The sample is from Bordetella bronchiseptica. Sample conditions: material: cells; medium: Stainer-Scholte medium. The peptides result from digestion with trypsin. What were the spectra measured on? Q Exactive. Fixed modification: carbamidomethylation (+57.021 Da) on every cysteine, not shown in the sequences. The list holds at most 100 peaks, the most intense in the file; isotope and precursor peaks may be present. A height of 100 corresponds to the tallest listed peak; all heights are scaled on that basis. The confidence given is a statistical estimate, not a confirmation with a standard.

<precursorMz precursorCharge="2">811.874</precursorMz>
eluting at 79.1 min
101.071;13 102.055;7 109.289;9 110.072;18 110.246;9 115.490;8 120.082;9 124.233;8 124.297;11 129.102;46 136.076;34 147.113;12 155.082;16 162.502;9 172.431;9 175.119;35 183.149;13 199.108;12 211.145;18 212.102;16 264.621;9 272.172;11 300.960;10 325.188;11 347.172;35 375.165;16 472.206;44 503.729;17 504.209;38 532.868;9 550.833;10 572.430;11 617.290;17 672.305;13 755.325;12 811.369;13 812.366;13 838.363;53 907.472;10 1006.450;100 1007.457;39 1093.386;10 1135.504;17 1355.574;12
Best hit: LPGGYEPAPGPDHCR
Posterior probability: 0.99
Elemental formula: C70H103N21O22S | Calculated mass: 1621.7307 Da | Matched intensity: 63% | Bond coverage: 9 of 14 | Protein: Homoserine kinase (thrB, A0ABR4RD62) | Species: Bordetella bronchiseptica | Stretches of unproven order: P7-A8, P9-D12, H13-C14
Fragment matches: imm E = 102.055; imm H = 110.072; imm Y = 136.076; int(PG) = 155.082; y(1) = 175.119; a(2) = 183.149; b(2) = 211.145; int(PGG) = 212.102; b(4) = 325.188; int(PGGY) = 375.165; y(3) = 472.206; y(9)^2 = 503.729; int(PGGYE) = 504.209; b(6) = 617.290; y(14)^2 = 755.325; y(7) = 838.363; y(9) = 1006.450; y(9) 13C = 1007.457; y(10) = 1135.504; y(12) = 1355.574